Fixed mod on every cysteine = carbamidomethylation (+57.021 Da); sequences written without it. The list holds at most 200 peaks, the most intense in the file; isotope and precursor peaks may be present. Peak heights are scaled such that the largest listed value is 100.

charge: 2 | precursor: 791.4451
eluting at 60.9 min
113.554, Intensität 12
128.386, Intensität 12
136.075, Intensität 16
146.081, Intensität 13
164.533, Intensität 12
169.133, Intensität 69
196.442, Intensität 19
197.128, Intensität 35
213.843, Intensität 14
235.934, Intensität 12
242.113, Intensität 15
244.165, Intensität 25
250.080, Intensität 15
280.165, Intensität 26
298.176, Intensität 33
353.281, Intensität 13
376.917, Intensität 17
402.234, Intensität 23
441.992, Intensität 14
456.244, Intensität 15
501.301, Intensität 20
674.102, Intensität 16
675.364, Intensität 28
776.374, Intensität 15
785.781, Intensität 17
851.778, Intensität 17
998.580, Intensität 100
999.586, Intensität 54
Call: PVTASQPILSSVGPTK (prob. 90%)
Modifications: none
Molecular formula: C70H120N18O23
Calculated mass: 1580.8774 Da
Precursor error: -1.1 ppm
Intensity explained: 60%
Bonds covered: 7 of 15
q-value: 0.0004
Protein: E3 ubiquitin-protein ligase (HECTD1, A0A671UDV7)
Position in protein: 737-752
Observed mass: 1580.876 Da
Order not fixed by the main ion series: P1-V2, A4-S5, P7-L9, G13-K16
Annotated peaks:
- a2, 169.133
- b2, 197.128
- b3-H2O, 280.165
- b3, 298.176
- y4, 402.234
- b5, 456.244
- y5, 501.301
- y7, 675.364
- y10, 998.580
- y10 13C, 999.586

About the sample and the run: The sample material stems from Sparus aurata. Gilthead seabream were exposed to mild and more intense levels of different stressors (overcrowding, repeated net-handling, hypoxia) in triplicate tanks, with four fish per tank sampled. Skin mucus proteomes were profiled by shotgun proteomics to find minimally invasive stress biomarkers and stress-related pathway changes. The protease here was trypsin. The instrument was Q Exactive.